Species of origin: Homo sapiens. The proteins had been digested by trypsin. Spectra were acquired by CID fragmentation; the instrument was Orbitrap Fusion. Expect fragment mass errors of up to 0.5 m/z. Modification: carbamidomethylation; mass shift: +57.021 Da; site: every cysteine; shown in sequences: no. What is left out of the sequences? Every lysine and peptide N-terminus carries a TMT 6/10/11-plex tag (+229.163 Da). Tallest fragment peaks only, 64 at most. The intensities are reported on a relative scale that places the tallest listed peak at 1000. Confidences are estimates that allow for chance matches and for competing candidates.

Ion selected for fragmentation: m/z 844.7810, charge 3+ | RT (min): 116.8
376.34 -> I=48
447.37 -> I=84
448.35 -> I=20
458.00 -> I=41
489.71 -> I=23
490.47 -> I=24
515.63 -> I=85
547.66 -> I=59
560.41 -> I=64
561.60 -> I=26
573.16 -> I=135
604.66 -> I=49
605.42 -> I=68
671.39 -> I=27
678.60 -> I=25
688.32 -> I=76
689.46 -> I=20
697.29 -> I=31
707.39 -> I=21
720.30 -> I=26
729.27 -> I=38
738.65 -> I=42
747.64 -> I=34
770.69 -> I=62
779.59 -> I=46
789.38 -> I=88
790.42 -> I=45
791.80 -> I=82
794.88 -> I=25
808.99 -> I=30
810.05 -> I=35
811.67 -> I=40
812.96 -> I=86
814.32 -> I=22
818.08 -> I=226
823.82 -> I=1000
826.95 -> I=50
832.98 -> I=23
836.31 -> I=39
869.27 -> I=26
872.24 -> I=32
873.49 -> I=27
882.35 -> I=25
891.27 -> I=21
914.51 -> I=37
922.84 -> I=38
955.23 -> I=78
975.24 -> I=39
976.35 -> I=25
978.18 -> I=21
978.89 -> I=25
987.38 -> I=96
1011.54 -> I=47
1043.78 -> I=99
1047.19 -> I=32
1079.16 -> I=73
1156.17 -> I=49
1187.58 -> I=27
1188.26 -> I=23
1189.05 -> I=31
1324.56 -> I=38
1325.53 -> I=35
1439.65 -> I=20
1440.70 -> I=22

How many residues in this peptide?
Residue count: 15.

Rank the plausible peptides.
M[+15.9949]EKDDDFTTWTQLAK
Posterior probability: 0.99

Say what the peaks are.
376.34  y(1)
447.37  y(2)
448.35  y(2) iso1
560.41  y(3)
561.60  y(3) iso1
789.38  y(5)
790.42  y(5) iso1
987.38  b(12)^2
1043.78  b(13)^2

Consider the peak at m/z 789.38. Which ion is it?
The peak at m/z 789.38 is assigned to y(5), which represents the last 5 residues (TQLAK), charge 1+.

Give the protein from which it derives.
Protein O-linked-mannose beta-1,2-N-acetylglucosaminyltransferase 1 (POMGNT1, Q8WZA1), residues 581 to 595.

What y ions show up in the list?
y1, y2, y3 and y5.